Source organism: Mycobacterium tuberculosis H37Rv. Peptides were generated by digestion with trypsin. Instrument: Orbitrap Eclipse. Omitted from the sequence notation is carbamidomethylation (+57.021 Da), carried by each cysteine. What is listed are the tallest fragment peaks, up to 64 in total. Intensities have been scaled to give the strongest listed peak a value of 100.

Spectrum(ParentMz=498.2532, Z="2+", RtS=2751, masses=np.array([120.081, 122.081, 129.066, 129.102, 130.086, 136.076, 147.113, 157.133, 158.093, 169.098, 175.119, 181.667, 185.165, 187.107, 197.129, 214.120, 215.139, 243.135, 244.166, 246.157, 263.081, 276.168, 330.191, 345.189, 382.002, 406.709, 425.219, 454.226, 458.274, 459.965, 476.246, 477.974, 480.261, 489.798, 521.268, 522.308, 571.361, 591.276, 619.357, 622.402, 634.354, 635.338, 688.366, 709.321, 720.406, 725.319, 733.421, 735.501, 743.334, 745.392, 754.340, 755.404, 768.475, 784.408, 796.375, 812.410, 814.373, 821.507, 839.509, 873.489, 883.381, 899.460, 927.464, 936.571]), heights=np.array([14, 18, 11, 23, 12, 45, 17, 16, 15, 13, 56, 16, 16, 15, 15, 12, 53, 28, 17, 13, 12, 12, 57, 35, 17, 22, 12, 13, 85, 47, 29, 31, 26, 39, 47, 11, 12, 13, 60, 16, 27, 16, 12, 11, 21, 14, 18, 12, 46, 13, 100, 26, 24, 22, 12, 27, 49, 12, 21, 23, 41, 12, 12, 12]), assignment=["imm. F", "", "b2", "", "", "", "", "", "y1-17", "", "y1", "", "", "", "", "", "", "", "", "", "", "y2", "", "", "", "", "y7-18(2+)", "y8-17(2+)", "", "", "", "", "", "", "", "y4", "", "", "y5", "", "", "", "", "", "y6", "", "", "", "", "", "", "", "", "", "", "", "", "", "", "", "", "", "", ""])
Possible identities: {"AGM(+15.99)TPFVTR": "90%"}
PTMs: oxidation on M3; Error: +1.2 ppm; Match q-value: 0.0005; Source protein: Peptidoglycan endopeptidase RipB (ripB, P9WHU5); Residues the ladder does not order: A1-G2, F6-V7